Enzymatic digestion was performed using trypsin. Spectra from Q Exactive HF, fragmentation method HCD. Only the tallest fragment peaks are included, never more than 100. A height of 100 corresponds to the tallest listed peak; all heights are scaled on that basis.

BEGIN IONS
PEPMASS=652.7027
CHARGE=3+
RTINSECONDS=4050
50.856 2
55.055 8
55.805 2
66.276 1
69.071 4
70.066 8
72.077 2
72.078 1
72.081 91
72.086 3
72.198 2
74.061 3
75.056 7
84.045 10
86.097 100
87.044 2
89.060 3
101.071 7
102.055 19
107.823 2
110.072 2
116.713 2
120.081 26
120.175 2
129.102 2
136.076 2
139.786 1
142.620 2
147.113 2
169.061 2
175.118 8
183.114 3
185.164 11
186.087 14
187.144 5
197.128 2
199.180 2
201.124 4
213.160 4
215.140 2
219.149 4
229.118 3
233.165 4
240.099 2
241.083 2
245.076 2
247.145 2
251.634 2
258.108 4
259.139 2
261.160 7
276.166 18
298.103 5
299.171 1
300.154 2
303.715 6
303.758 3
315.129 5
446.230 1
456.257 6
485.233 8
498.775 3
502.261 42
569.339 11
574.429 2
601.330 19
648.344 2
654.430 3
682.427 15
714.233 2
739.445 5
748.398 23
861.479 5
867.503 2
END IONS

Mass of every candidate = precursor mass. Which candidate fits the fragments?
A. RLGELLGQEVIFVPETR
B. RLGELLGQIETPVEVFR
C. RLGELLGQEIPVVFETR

A, namely RLGELLGQEVIFVPETR. Totals of matched b and y ions: 13 for A, 6 for B and 8 for C.

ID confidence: 99%
Fragment matches: 70.066 = immonium P, 72.081 = immonium V, 74.061 = immonium T, 84.045 = immonium E-H2O, 86.097 = immonium L/I, 101.071 = immonium Q, 102.055 = immonium E, 120.081 = immonium F, 175.118 = y1, 185.164 = internal-VI-CO, 186.087 = internal-GQ, 197.128 = internal-VP, 201.124 = internal-EV-CO, 213.160 = internal-VI, 219.149 = internal-FV-CO, 229.118 = internal-EV, 233.165 = internal-IF-CO, 240.099 = internal-QE-H2O, 247.145 = internal-FV, 251.634 = y4++, 258.108 = internal-QE, 259.139 = y2-NH3, 261.160 = internal-IF, 276.166 = y2, 299.171 = internal-LGQ, 300.154 = internal-LGE, 315.129 = internal-GQE, 456.257 = b4, 485.233 = y4-NH3, 498.775 = b9++, 502.261 = y4, 569.339 = b5, 601.330 = y5, 654.430 = a6, 682.427 = b6, 739.445 = b7, 748.398 = y6, 861.479 = y7, 867.503 = b8